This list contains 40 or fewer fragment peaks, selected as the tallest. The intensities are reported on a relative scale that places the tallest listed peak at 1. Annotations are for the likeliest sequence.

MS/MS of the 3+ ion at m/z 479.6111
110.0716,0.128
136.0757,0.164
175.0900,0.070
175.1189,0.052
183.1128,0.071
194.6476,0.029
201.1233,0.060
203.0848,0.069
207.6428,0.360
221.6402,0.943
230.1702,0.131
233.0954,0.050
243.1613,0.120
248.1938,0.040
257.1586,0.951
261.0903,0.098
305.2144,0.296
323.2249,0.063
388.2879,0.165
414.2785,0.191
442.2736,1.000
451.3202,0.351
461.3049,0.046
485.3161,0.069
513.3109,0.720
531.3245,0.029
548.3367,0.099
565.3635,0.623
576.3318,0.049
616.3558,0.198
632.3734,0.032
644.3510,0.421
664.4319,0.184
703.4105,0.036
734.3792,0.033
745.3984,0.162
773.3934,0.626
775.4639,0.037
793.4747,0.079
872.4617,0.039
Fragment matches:
b1 442.2736
b2(2+) 257.1586
b1(2+) 221.6402
b2 513.3109
b4 773.3934
y2 565.3635
b3 644.3510
y1 451.3202
intact tag 305.2144
a3 616.3558
a1 414.2785
y3 664.4319
a4 745.3984
immonium H 110.0716
y2-NH3 548.3367
int. ME 261.0903
y4 793.4747
int. AM-CO 175.0900
a2 485.3161
int. AM 203.0848
int. ME-CO 233.0954
b5 872.4617
y4-H2O 775.4639
Likeliest peptide: [+304.2071]-HAMEVNK[+304.2071] [very strong, 99%]
Chemical formula: C50[13C]14H107N13[15N]4O17S
Cleavages seen: 6 of 6
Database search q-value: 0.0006
Precursor neutral mass: 1435.811 Da
Residues whose order the peaks leave open: none

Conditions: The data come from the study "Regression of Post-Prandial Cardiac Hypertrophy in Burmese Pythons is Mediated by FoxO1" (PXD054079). The origin of the sample is Python bivittatus. Digest: trypsin. Data acquired on Q Exactive HF-X. Fragment m/z values are singly charged equivalents where a charge could be assigned, and as recorded otherwise.